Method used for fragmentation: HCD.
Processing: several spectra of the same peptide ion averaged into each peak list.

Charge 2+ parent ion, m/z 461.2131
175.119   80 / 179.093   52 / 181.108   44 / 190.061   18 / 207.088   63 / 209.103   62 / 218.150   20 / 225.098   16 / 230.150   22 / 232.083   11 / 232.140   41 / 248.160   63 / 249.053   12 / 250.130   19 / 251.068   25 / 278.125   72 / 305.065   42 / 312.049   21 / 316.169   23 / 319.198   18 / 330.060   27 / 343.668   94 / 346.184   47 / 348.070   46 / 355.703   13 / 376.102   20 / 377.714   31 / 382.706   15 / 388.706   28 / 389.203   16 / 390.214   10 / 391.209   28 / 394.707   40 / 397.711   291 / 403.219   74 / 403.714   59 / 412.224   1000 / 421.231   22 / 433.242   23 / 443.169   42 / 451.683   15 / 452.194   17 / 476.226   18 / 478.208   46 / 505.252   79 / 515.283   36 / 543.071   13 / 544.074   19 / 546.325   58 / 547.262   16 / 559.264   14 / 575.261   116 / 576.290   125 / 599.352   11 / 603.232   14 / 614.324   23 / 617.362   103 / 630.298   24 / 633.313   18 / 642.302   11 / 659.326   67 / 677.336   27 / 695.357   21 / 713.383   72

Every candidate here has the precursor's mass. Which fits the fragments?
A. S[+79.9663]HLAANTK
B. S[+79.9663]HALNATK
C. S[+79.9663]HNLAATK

S[+79.9663]HALNATK, choice B.

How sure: very strong
Marked peaks: {"248.160": "y2+", "319.198": "y3+", "433.242": "y4+", "546.325": "y5+", "617.362": "y6+", "377.714": "y7++", "305.065": "b2+", "376.102": "b3+", "603.232": "b5+", "230.150": "y2-H2O+", "599.352": "y6-H2O+", "207.088": "b2-H3PO4+", "278.125": "b3-H3PO4+", "391.209": "b4-H3PO4+", "505.252": "b5-H3PO4+", "576.290": "b6-H3PO4+", "677.336": "b7-H3PO4+", "412.224": "precursor-H3PO4++", "181.108": "internal HA-CO", "209.103": "internal HA"}